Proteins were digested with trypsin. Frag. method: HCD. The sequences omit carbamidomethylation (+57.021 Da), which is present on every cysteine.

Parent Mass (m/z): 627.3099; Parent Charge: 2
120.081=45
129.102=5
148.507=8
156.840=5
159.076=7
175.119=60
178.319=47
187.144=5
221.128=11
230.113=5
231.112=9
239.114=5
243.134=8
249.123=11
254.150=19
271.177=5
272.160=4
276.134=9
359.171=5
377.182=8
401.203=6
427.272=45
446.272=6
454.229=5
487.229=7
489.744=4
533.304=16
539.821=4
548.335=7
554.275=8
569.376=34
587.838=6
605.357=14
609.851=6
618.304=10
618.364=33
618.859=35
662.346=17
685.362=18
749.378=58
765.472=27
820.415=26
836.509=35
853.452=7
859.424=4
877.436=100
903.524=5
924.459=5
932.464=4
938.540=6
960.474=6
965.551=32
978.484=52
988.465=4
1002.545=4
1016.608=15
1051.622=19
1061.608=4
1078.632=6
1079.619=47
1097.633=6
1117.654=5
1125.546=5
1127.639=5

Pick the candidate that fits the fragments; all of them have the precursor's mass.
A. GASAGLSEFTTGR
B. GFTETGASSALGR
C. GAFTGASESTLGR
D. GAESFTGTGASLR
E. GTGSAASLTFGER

Option C, GAFTGASESTLGR.

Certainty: 0.99
Ions assigned: 120.081 (imm(F)), 159.076 (internal TG), 175.119 (y(1)), 221.128 (internal FT-CO), 230.113 (internal TGA), 231.112 (internal FT-H2O), 249.123 (internal FT), 254.150 (internal TLG-H2O), 272.160 (internal TLG), 276.134 (b(3)), 359.171 (b(4)-H2O), 377.182 (b(4)), 446.272 (y(4)), 487.229 (b(6)-H2O), 489.744 (y(10)(2+)), 533.304 (y(5)), 554.275 (y(11)-H2O(2+)), 618.304 (p-H2O(2+)), 662.346 (y(6)), 749.378 (y(7)), 820.415 (y(8)), 859.424 (y(9)-H2O), 877.436 (y(9)), 960.474 (y(10)-H2O), 978.484 (y(10)), 1125.546 (y(11))